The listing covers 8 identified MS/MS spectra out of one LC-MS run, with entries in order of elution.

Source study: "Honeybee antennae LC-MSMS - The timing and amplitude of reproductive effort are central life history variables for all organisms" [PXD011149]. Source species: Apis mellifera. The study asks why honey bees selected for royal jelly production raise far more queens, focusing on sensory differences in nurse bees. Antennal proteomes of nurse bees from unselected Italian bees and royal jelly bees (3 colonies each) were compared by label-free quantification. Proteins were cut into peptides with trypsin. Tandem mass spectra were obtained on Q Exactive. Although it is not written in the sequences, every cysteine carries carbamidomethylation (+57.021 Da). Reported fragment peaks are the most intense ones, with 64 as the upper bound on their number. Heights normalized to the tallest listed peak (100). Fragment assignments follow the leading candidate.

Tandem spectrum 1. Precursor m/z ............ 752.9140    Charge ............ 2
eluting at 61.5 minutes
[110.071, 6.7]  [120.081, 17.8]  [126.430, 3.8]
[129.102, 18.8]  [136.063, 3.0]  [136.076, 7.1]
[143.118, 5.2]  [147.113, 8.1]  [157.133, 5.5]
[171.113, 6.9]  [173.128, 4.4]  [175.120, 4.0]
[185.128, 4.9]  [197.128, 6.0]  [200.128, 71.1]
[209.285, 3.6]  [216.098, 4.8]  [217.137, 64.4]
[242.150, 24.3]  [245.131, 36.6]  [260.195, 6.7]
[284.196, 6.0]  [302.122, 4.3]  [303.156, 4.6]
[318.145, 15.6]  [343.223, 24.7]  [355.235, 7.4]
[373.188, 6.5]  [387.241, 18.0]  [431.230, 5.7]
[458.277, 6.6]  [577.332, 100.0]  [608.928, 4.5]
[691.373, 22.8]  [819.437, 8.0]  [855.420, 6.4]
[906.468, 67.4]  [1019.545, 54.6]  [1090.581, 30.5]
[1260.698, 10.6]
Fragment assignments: y1 = 147.113, y2 = 260.195, y5 = 577.332, y6 = 691.373, y7 = 819.437, y8 = 906.468, y9 = 1019.545, y10 = 1090.581, y12 = 1260.698, b2 = 245.131, y1-H2O = 129.102, a2 = 217.137, int. LG-CO = 143.118, int. LA-CO = 157.133, int. LG = 171.113, int. LA = 185.128, int. SQ = 216.098, int. GLA = 242.150, int. LGL = 284.196, int. PGY = 318.145, int. LGLA = 355.235, int. PGYL = 431.230, imm. Y = 136.076
Best match: MLGLALSQNPGYLK
Posterior probability: 99%

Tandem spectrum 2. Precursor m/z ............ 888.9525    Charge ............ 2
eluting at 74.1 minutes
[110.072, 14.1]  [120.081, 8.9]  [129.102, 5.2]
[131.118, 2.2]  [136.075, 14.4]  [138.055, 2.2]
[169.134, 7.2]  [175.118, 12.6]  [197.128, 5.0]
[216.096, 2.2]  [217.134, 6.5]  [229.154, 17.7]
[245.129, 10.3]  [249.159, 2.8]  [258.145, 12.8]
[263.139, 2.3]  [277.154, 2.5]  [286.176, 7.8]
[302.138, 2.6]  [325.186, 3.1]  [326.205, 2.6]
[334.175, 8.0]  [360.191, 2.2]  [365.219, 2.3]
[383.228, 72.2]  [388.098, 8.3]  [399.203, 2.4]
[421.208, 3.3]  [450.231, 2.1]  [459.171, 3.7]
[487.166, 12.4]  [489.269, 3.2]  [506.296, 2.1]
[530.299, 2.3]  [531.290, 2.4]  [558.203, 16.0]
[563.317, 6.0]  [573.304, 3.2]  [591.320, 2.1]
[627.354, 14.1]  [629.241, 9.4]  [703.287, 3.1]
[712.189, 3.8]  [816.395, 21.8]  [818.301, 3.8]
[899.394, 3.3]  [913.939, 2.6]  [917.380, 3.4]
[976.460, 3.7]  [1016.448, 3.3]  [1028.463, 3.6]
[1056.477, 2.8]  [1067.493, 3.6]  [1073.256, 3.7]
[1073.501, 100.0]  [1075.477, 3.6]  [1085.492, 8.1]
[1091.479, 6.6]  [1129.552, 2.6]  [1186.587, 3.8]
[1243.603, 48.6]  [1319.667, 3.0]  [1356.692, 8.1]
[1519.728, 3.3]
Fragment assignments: y1 = 175.118, y4 = 531.290, y8 = 976.460, y9 = 1073.501, y10 = 1186.587, y11 = 1243.603, y12 = 1356.692, y13 = 1519.728, b3 = 258.145, b4 = 421.208, b6 = 591.320, y9-NH3 = 1056.477, b6-H2O = 573.304, a6 = 563.317, int. GLPG = 325.186, int. GIY = 334.175, imm. Y = 136.075
Best match: SGIYLGLPGCVEQLDR
Posterior probability: 99%

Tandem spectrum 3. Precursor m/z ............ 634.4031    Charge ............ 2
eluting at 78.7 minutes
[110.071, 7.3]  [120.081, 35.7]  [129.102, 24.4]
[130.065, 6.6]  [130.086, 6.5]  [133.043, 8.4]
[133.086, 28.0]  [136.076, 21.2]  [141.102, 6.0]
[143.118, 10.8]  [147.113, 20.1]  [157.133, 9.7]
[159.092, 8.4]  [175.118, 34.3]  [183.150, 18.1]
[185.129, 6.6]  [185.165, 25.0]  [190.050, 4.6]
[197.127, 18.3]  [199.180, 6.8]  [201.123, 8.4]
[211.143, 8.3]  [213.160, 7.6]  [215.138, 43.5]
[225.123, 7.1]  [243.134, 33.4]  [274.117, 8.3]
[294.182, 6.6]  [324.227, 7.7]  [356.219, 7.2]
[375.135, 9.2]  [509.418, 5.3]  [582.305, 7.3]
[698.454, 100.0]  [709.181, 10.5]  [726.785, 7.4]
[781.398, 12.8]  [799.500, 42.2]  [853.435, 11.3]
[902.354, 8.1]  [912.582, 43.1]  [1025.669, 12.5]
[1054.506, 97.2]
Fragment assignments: y1 = 175.118, y6 = 698.454, y7 = 799.500, y8 = 912.582, y9 = 1025.669, b2 = 243.134, b3 = 356.219, b2-H2O = 225.123, a2 = 215.138, int. PIL = 324.227
Best match: ELLLTPILISR
Posterior probability: 99%

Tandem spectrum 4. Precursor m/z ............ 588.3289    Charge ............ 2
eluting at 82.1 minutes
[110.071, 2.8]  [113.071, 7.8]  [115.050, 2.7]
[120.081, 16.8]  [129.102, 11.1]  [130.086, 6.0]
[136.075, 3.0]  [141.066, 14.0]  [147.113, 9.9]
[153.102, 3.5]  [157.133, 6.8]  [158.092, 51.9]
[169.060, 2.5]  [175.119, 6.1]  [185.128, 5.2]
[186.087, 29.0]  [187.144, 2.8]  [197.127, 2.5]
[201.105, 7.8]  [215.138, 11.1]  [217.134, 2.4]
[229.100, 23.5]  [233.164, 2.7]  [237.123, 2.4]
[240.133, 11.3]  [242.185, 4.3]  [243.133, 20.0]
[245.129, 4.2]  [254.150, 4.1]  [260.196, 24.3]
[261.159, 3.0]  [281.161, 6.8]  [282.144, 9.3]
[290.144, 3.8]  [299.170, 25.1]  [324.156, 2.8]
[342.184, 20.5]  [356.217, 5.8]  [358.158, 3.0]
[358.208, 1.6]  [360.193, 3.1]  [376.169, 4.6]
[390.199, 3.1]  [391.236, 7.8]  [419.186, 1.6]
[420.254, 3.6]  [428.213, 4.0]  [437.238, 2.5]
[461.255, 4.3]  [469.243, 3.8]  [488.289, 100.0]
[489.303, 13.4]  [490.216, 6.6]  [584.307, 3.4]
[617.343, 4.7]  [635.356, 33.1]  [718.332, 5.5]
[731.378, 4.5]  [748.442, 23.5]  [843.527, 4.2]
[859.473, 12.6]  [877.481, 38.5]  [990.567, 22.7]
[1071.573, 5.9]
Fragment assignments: y1 = 147.113, y2 = 260.196, y3 = 391.236, y4 = 488.289, y5 = 635.356, y6 = 748.442, y7 = 877.481, y8 = 990.567, b2 = 186.087, b3 = 299.170, b4 = 428.213, y1-H2O = 129.102, y1-NH3 = 130.086, y2-H2O = 242.185, y7-H2O = 859.473, b2-NH3 = 169.060, b3-H2O = 281.161, b3-NH3 = 282.144, a2 = 158.092, int. AL-CO = 157.133, int. AL = 185.128, int. PM-CO = 201.105, int. LE-CO = 215.138, int. FP-CO = 217.134, int. PM = 229.100, int. LF-CO = 233.164, int. LE = 243.133, int. FP = 245.129, int. LF = 261.159, int. PML = 342.184, int. LEL = 356.217, int. FPM = 376.169, int. ELF = 390.199, imm. F = 120.081
Best match: NALELFPMLK
Posterior probability: 99%

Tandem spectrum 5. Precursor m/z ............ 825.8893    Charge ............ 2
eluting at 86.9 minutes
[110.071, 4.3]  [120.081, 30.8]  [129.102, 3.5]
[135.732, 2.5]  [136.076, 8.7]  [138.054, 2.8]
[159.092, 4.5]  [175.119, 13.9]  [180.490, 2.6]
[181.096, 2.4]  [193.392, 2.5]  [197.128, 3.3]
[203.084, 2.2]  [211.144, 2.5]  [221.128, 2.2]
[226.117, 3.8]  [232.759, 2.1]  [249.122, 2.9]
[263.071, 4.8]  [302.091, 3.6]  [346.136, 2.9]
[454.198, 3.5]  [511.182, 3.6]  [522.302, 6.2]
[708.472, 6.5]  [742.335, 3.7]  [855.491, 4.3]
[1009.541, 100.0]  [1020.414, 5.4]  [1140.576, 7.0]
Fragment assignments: y1 = 175.119, y4 = 522.302, y8 = 1009.541, y9 = 1140.576, b2 = 249.122, b4 = 511.182, b3-H2O = 346.136, a2 = 221.128, imm. F = 120.081, imm. Y = 136.076
Best match: FTDM(ox)MPNYLSFIR
Posterior probability: 90%

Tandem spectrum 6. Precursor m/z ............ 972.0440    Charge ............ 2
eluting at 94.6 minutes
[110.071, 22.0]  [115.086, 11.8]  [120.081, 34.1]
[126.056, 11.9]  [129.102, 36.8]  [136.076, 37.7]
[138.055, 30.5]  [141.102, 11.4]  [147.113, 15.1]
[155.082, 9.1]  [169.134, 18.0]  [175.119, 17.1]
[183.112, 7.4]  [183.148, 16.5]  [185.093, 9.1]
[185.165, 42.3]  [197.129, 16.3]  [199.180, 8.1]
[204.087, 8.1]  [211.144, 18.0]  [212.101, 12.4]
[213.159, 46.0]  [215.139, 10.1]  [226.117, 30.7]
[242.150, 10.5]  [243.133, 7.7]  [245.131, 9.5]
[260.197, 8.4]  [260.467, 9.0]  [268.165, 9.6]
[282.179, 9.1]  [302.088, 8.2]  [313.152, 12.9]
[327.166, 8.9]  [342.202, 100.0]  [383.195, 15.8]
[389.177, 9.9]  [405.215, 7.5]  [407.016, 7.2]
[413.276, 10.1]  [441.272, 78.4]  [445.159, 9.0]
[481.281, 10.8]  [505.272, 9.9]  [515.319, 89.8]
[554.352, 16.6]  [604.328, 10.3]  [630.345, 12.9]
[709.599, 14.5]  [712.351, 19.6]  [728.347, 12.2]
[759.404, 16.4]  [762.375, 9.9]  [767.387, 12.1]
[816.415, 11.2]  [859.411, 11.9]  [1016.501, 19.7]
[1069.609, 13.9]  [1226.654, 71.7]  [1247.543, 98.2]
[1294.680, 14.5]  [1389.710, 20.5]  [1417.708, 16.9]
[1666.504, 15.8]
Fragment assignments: y1 = 147.113, y5 = 515.319, y6 = 630.345, y12 = 1226.654, y13 = 1389.710, b2 = 213.159, b3 = 342.202, b4 = 441.272, b5 = 554.352, y1-H2O = 129.102, a2 = 185.165, a4 = 413.276, int. PLG = 268.165, int. PLGD = 383.195, imm. Y = 136.076
Best match: VIEVIYPLGDITDPITGK
Posterior probability: 90%

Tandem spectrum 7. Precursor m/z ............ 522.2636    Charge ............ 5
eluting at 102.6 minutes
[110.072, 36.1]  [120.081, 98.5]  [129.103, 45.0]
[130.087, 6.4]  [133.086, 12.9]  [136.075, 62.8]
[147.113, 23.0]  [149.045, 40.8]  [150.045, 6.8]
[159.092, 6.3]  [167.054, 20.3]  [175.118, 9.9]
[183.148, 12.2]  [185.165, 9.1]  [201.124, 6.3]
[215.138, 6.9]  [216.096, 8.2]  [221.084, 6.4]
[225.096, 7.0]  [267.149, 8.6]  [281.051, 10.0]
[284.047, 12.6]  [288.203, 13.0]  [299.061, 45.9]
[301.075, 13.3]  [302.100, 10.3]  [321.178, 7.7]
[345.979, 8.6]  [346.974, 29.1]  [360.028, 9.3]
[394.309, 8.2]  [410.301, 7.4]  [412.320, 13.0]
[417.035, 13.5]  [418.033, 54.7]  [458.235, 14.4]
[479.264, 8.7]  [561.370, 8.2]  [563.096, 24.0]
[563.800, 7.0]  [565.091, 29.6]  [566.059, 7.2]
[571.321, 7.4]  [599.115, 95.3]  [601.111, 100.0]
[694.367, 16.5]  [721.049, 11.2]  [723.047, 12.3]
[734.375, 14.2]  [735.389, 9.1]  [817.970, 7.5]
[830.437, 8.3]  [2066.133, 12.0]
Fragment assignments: y1 = 147.113, y3 = 321.178, y4 = 458.235, y5 = 571.321, y6 = 734.375, b2 = 216.096, y1-H2O = 129.103, y1-NH3 = 130.087, y7-NH3 = 830.437, imm. H = 110.072, imm. F = 120.081, imm. Y = 136.075
Best match: TNTEFKNPIFDHTTNLYLHSSK
Posterior probability: 90%

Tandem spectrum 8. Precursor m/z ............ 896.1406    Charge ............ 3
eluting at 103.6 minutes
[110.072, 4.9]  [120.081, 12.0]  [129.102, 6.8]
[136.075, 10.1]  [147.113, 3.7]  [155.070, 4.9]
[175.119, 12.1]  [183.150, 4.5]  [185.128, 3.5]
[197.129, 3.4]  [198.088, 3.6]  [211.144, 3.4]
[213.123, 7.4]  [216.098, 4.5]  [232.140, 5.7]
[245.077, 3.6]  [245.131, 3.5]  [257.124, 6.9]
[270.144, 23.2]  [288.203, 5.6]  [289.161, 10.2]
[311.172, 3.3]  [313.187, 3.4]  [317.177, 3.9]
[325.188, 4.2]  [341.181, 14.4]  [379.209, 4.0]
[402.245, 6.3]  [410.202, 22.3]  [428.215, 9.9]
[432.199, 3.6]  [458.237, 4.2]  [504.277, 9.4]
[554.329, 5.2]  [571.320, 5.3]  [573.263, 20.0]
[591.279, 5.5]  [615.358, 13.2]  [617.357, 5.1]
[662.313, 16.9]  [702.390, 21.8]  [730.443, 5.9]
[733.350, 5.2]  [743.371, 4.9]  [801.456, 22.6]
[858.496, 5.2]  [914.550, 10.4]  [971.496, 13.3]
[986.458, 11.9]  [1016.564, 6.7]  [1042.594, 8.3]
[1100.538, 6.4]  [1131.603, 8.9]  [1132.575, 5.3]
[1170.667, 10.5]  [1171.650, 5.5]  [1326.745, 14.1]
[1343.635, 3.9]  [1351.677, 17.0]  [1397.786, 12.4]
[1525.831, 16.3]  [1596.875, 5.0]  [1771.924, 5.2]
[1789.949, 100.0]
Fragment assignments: y1 = 175.119, y2 = 288.203, y4 = 504.277, y5 = 617.357, y6 = 730.443, y7 = 858.496, y9 = 1016.564, y10 = 1131.603, y12 = 1351.677, b2 = 185.128, b3 = 313.187, b5 = 554.329, imm. Y = 136.075
Best match: ALQQLPTVIADNAGYDSAQLISELR
Posterior probability: 99%